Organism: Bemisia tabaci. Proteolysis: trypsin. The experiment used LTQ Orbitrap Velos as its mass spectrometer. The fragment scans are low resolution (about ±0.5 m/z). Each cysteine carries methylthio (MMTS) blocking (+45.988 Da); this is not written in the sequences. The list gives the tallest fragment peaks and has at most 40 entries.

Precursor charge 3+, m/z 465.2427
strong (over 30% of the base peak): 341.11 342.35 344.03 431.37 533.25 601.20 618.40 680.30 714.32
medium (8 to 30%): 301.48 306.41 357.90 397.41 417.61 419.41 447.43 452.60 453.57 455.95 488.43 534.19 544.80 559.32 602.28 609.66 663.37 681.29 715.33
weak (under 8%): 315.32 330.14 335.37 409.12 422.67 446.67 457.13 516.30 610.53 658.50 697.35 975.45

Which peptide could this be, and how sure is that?
SAWQQIFNLMR
Probability correct: 90%

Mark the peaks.
533.25 y4, 680.30 y5, 714.32 b6, 601.20 b5, 431.37 b7^2, 618.40 y9^2, 341.11 y5^2, 544.80 b9^2, 681.29 y5 isotope, 715.33 b6 isotope, 488.43 b8^2, 357.90 b6^2, 534.19 y4 isotope, 397.41 y6^2, 602.28 b5 isotope, 301.48 b5^2, 697.35 b6-NH3, 975.45 b8

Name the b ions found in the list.
b5, b6, b7, b8 and b9.

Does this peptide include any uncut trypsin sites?
Count: 0.

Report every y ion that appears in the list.
y4, y5, y6 and y9.